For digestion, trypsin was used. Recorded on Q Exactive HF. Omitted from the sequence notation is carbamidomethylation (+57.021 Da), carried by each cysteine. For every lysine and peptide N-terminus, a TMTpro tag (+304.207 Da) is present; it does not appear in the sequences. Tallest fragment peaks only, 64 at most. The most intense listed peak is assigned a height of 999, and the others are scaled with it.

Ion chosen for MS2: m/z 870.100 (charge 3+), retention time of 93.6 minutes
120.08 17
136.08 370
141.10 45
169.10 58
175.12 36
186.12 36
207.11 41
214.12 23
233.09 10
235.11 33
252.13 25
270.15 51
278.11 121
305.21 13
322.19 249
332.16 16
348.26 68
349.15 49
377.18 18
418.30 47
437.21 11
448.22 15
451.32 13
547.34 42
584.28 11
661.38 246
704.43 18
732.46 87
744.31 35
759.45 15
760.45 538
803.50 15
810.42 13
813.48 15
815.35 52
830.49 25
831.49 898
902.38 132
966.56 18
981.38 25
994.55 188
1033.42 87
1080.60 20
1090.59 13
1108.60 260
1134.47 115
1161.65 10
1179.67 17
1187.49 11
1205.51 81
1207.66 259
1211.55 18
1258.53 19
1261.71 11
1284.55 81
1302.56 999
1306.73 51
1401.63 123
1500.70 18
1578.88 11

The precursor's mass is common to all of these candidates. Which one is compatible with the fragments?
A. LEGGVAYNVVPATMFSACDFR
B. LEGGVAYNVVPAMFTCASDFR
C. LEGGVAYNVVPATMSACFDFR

The answer is C. The b and y ion matches total 19 for A, 17 for B and 22 for C.

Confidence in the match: 99%
Fragment annotation: 120.08 = F immonium, 136.08 = Y immonium, 141.10 = int PA-CO, 169.10 = int PA, 175.12 = y1, 186.12 = int NV-CO, 207.11 = int AY-CO, 214.12 = int NV, 235.11 = int AY, 252.13 = int PAT-H2O, 270.15 = int PAT, 278.11 = int YN, 305.21 = cleaved tag, 322.19 = y2, 349.15 = int AYN, 377.18 = int YNV, 418.30 = b1, 437.21 = y3, 448.22 = int VAYN, 547.34 = b2, 584.28 = y4, 661.38 = b4, 732.46 = a5, 744.31 = y5, 760.45 = b5, 803.50 = a6, 813.48 = b6-H2O, 815.35 = y6, 831.49 = b6, 902.38 = y7, 966.56 = a7, 994.55 = b7, 1033.42 = y8, 1080.60 = a8, 1090.59 = b8-H2O, 1108.60 = b8, 1134.47 = y9, 1179.67 = a9, 1187.49 = y10-H2O, 1205.51 = y10, 1207.66 = b9, 1284.55 = y11-H2O, 1302.56 = y11, 1306.73 = b10, 1401.63 = y12, 1500.70 = y13